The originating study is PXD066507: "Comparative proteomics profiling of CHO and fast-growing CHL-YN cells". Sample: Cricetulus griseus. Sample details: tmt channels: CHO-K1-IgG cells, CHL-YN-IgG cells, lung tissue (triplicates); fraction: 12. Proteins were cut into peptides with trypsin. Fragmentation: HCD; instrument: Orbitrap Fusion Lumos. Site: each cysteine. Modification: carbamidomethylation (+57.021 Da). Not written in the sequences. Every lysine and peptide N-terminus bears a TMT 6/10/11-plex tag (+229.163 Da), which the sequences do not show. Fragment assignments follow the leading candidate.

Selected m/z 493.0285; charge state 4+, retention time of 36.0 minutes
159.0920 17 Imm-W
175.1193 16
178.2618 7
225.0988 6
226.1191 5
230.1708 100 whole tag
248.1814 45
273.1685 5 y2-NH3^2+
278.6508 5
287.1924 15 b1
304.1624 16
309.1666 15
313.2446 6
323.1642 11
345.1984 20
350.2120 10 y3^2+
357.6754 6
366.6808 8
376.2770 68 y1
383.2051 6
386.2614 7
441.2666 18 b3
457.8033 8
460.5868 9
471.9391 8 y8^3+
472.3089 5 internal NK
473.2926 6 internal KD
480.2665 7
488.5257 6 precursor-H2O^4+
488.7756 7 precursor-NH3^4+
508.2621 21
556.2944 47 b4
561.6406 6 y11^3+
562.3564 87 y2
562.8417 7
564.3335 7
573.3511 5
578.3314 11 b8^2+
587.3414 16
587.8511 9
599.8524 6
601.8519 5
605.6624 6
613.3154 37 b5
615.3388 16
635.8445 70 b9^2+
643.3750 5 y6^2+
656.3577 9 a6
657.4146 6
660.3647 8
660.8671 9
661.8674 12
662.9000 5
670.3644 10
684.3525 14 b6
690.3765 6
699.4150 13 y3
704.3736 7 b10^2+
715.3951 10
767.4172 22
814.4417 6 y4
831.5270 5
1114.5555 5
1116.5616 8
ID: GPGDGANKDHWK - 99%
Elemental formula: C79[13C]12H140N21[15N]3O24 | Calculated monoisotopic mass: 1968.0786 Da | Precursor error: +3.2 ppm | Explained intensity: 59% | Protein match: Eukaryotic translation initiation factor 4B (Eif4b, G3IH96) | Protein's organism: Cricetulus griseus | Neutral mass: 1968.085 Da